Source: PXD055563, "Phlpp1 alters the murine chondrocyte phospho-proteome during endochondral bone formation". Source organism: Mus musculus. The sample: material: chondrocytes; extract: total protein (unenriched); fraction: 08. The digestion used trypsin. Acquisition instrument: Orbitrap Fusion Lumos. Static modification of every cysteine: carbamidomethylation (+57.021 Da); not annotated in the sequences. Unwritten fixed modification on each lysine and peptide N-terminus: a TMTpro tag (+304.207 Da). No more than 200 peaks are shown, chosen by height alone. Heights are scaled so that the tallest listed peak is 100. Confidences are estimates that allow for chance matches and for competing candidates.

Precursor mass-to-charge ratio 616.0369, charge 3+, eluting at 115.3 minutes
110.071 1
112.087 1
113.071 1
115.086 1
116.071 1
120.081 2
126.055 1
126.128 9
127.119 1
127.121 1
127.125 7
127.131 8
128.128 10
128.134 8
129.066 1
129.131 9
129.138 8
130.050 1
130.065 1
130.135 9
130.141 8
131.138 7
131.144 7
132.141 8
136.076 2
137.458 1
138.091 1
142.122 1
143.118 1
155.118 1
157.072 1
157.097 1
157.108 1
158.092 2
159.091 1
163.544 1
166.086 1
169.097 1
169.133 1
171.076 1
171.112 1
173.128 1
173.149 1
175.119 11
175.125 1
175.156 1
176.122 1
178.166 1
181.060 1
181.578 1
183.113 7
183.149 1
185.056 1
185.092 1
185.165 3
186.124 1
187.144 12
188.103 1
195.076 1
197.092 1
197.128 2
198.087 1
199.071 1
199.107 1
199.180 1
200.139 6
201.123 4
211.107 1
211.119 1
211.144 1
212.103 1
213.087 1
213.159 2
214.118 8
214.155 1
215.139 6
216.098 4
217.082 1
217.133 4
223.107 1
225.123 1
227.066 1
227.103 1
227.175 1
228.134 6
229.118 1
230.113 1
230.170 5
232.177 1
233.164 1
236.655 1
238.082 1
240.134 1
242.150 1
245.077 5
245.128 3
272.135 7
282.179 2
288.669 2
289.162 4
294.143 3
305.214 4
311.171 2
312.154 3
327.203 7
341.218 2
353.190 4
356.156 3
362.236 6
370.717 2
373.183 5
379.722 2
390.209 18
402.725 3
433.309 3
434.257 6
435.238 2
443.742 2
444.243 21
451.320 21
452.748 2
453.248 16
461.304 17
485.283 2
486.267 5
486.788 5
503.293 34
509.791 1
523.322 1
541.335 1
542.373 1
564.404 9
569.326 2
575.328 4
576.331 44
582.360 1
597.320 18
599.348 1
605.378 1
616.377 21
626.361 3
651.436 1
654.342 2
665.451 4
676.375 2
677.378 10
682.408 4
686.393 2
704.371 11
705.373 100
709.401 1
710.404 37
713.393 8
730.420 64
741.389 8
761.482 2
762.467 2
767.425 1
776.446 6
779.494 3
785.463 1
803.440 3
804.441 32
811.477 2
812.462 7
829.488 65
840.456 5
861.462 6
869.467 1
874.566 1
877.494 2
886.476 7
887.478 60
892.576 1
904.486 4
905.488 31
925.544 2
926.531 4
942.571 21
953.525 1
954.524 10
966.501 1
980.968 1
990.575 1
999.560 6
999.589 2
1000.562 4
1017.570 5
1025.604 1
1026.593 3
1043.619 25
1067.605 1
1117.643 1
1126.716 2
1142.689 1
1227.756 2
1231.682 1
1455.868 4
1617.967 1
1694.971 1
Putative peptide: EYLPFLNTLK (0.90)
PTMs: only the fixed ones; Mass error: -0.5 ppm; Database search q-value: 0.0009; Organism: Mus musculus; Precursor neutral mass: 1845.089 Da
Interpreted peaks: F immonium (120.081); reporter ion (126.128); reporter ion (127.119); reporter ion (127.121); reporter ion (127.125); reporter ion (127.131); reporter ion (128.128); reporter ion (128.134); reporter ion (129.131); reporter ion (129.138); reporter ion (130.135); reporter ion (130.141); reporter ion (131.138); reporter ion (131.144); reporter ion (132.141); Y immonium (136.076); tag ion (305.214); y(1)-H2O (433.309); b(1) (434.257); y(1) (451.320); y(2) (564.404); a(2) (569.326); b(2) (597.320); y(3) (665.451); a(3) (682.408); b(3) (710.404); y(4)-H2O (761.482); y(4)-NH3 (762.467); y(4) (779.494); y(5)-H2O (874.566); y(5) (892.576); a(5) (926.531); b(5) (954.524); b(6) (1067.605)
Probable second peptide in the scan: GVDEVTIVNILTNR/3 at m/z 616.36, with y(1) (175.119); y(2) (289.162); y(3) (390.209); b(2) (461.304); y(4) (503.293); b(3) (576.331); y(5) (616.377); b(4) (705.373); y(6) (730.420); b(5) (804.441); y(7) (829.488); b(6) (905.488); y(8) (942.571); y(9) (1043.619); b(8) (1117.643); y(10) (1142.689); b(9) (1231.682)